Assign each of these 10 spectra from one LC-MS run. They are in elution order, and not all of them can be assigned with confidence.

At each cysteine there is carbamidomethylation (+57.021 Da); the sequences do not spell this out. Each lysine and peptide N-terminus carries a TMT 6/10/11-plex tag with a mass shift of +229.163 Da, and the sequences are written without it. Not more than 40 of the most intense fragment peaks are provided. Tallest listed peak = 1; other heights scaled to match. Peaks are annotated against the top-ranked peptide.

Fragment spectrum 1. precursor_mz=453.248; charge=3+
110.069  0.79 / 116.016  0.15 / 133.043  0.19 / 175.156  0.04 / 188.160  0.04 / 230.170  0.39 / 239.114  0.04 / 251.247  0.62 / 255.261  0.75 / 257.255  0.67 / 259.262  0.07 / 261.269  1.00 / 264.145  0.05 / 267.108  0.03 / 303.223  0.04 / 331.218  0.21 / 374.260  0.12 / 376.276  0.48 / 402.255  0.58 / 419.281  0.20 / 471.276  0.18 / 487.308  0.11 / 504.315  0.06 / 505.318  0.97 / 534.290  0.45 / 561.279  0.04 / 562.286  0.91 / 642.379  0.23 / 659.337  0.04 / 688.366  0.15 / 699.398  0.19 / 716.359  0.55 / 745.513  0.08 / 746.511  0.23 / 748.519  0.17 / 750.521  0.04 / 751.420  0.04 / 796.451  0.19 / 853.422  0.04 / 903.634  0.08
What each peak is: no assignments
Best hit: none found
Precursor neutral mass: 1356.722 Da

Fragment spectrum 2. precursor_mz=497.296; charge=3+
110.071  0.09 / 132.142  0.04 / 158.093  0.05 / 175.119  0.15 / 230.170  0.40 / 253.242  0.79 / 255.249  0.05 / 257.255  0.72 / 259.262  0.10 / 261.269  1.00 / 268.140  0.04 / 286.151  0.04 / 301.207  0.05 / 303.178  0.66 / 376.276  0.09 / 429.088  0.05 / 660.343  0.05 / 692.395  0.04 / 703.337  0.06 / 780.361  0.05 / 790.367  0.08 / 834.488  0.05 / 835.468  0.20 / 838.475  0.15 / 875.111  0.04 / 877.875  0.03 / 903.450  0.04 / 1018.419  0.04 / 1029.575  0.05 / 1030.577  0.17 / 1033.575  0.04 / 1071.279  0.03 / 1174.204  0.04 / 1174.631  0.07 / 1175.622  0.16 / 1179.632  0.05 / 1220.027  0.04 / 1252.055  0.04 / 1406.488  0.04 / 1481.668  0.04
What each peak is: 175.119 [y1 +R]; 303.178 [y2 +Q]; 703.337 [y6]; 790.367 [y7 +S]; 903.450 [y8 +I]; 158.093 [y1-NH3]; 286.151 [y2-NH3]; 230.170 [cleaved tag]
Best hit: KISTSPDQR, 0.95
Bonds covered: 5 of 8
Precursor neutral mass: 1488.866 Da
Stretches of unproven order: T4-D7

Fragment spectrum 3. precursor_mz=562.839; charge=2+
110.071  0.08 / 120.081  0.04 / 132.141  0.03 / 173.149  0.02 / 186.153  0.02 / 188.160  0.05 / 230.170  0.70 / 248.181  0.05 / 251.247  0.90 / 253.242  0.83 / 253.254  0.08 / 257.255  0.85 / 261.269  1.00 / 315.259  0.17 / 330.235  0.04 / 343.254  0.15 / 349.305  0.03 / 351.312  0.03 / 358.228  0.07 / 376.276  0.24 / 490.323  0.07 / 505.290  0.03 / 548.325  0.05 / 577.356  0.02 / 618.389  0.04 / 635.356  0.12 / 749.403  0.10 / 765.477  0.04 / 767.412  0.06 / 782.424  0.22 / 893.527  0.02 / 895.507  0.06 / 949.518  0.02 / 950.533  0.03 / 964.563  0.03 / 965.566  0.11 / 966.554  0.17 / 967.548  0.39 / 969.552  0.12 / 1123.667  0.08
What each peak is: no assignments
Best hit: unidentified
Precursor neutral mass: 1123.663 Da

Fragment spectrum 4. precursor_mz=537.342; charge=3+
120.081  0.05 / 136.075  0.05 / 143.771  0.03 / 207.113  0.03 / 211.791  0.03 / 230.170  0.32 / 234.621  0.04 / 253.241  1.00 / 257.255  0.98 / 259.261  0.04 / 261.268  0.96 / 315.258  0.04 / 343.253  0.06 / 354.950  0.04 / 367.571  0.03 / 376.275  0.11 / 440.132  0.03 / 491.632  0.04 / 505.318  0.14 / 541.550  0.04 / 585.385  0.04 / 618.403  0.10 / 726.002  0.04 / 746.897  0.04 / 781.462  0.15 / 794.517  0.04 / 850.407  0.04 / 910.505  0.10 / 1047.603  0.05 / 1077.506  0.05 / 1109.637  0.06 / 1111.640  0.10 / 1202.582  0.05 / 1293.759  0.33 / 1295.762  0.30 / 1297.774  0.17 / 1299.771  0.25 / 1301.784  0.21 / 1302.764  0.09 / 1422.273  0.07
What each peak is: 376.275 [y1 +K]; 505.318 [y2 +E]; 618.403 [y3 +I]; 781.462 [y4 +Y]; 910.505 [y5 +E]; 343.253 [b1 +L]; 315.258 [a1]; 136.075 [immonium Y]; 230.170 [cleaved tag]
Best hit: LKEYIEK, 0.60; or IKEYLEK, 0.30
Mass alone cannot separate the I and L versions.
Precursor neutral mass: 1609.004 Da

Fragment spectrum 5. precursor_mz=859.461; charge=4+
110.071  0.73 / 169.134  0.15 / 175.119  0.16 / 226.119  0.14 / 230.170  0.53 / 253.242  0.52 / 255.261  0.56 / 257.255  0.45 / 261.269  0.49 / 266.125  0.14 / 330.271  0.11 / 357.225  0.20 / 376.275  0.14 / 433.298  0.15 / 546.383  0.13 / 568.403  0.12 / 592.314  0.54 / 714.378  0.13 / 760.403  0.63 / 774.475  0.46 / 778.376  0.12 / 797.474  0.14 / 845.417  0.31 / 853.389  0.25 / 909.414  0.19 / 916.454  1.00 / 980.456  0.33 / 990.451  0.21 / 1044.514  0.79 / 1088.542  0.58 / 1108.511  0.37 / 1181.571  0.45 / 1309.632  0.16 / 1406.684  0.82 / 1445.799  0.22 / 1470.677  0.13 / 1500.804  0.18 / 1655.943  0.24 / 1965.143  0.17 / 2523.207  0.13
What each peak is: no assignments
Best hit: no confident match
Precursor neutral mass: 3433.815 Da

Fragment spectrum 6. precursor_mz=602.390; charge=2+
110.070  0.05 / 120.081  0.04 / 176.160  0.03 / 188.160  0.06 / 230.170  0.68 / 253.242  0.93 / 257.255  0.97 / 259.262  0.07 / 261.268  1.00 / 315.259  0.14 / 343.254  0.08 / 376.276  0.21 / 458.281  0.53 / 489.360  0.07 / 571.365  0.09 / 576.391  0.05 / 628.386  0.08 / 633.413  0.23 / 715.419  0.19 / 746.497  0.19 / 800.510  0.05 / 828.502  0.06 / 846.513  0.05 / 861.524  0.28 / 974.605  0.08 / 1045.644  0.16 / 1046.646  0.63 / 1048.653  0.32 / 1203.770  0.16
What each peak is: 376.276 [y1 +K]; 489.360 [y2 +I]; 576.391 [y3 +S]; 633.413 [y4 +G]; 746.497 [y5 +I]; 861.524 [y6 +D]; 343.254 [b1 +I]; 458.281 [b2 +D]; 571.365 [b3 +I]; 628.386 [b4 +G]; 715.419 [b5 +S]; 828.502 [b6 +I]; 315.259 [a1]; 800.510 [a6]; 1203.770 [prec]; 230.170 [cleaved tag]
Best hit: IDIGSIK, 0.95
Bonds covered: 6 of 6
Precursor neutral mass: 1202.765 Da
Stretches of unproven order: none

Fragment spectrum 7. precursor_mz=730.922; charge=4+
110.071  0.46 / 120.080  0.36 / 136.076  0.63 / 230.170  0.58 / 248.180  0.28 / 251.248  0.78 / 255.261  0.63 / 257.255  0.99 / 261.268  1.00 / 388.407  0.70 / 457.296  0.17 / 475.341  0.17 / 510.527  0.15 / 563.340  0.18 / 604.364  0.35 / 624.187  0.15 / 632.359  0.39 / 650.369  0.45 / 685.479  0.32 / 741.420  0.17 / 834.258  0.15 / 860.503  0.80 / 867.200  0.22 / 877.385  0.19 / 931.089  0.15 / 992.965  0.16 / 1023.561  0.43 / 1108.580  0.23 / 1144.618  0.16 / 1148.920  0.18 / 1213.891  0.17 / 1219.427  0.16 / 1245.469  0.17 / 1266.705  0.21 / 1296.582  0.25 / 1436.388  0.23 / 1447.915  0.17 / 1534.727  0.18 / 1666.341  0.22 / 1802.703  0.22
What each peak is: no assignments
Best hit: no confident match
Precursor neutral mass: 2919.659 Da

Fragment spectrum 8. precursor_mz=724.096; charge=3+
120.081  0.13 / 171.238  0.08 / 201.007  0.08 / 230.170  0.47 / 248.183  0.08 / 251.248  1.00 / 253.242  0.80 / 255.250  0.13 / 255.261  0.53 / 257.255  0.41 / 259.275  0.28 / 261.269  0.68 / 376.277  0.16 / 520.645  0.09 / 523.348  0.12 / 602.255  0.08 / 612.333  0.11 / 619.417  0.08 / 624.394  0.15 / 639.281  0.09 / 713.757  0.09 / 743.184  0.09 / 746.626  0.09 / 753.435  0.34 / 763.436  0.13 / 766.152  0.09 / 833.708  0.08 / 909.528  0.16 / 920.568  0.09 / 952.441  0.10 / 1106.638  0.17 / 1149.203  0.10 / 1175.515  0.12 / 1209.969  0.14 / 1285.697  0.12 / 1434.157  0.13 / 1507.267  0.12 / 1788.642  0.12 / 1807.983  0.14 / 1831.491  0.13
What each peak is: 376.277 [y1 +K]; 523.348 [y2 +F]; 624.394 [y3 +T]; 753.435 [y4 +E]; 909.528 [y6 +GV]; 920.568 [b4]; 120.081 [immonium F]; 230.170 [cleaved tag]
Best hit: FKADLLDGVETFK, 0.90
Bonds covered: 6 of 12
Precursor neutral mass: 2169.266 Da
Stretches of unproven order: F1-D4, L5-D7, G8-V9

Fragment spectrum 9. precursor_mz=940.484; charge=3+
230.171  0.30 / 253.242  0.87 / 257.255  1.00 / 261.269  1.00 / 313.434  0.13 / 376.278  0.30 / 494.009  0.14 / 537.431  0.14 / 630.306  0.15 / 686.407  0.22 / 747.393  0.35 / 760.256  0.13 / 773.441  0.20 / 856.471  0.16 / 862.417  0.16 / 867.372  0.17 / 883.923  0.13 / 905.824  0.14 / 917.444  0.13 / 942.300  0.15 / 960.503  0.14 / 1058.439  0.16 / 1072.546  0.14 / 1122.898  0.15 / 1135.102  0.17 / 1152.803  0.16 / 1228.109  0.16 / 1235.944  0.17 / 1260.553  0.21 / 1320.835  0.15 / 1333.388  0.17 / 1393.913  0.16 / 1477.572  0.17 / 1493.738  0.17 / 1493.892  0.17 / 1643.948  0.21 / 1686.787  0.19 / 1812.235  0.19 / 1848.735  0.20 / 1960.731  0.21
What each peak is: 376.278 [y1 +K]; 686.407 [y3 +YF]; 773.441 [y4 +S]; 747.393 [b5]; 862.417 [b6 +D]; 856.471 [y5-H2O]; 1686.787 [b13-NH3]; 230.171 [cleaved tag]
Best hit: GIMTDDRQPITMDEITSYFK, 0.90
Bonds covered: 5 of 19
Precursor neutral mass: 2818.430 Da
Stretches of unproven order: G1-D5, R7-T16, Y18-F19

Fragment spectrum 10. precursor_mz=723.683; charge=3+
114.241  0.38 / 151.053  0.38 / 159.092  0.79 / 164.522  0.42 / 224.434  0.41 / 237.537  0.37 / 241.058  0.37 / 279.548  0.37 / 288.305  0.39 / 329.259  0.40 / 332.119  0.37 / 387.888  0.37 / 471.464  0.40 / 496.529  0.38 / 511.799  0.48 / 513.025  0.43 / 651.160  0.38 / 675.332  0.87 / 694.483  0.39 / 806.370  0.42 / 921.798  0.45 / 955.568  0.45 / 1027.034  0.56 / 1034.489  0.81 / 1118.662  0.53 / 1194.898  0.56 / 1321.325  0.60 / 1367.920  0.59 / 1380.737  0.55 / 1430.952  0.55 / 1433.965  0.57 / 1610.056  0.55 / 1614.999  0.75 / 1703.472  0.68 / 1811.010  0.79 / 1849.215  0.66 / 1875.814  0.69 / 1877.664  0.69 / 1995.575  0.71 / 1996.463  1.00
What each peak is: 675.332 [b4]; 806.370 [b5 +M]; 1034.489 [b7 +LD]; 159.092 [immonium W]
Best hit: VACDMLDTWIDSVAMGR, 0.55; or other, 0.45
Precursor neutral mass: 2168.027 Da

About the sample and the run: Sample species: Mytilus galloprovincialis. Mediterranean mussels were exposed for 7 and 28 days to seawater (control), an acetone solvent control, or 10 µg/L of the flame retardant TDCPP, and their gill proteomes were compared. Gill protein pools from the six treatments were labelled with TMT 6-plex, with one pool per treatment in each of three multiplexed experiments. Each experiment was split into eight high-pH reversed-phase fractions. Sample details: run type: fraction series; material: gills; mixed conditions: control, solvent control (acetone) and TDCPP 10 µg/L at 7 and 28 days; extract: high pH reversed-phase peptide fraction; fraction: fraction 6. Enzyme: trypsin. Acquisition instrument: LTQ Orbitrap Elite.